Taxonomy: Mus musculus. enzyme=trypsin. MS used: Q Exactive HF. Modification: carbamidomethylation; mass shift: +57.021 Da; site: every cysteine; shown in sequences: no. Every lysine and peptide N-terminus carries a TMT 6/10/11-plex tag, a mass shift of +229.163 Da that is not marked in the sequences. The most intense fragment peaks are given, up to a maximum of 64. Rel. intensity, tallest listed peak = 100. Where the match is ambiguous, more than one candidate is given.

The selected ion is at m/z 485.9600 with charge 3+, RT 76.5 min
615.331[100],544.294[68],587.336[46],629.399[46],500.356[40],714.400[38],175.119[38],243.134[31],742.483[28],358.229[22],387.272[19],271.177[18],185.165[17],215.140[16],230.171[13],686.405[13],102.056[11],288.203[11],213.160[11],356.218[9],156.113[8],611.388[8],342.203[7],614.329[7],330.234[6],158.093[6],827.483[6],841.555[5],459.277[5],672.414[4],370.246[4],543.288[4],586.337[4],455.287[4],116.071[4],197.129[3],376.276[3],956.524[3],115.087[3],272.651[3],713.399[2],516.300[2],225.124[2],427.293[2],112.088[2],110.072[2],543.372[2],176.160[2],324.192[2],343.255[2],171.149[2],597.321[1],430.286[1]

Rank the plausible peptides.
QEGAVLELVIR
Confidence: 90%

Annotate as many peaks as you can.
615.331 = b4; 544.294 = b3; 587.336 = a4; 629.399 = y5; 500.356 = y4; 714.400 = b5; 175.119 = y1; 243.134 = LE internal; 742.483 = y6; 358.229 = b1; 387.272 = y3; 271.177 = y2-17; 185.165 = VL-28 internal; 215.140 = LE-28 internal; 230.171 = intact tag; 686.405 = a5; 102.056 = imm(E); 288.203 = y2; 213.160 = VL internal; 356.218 = LEL internal; 611.388 = y5-18; 342.203 = VLE internal; 330.234 = a1; 158.093 = y1-17; 827.483 = b6; 841.555 = y7; 459.277 = a2; 370.246 = y3-17; 455.287 = VLEL internal; 956.524 = b7; 516.300 = a3; 225.124 = LE-18 internal; 112.088 = imm(R-17); 324.192 = VLE-18 internal; 597.321 = b4-18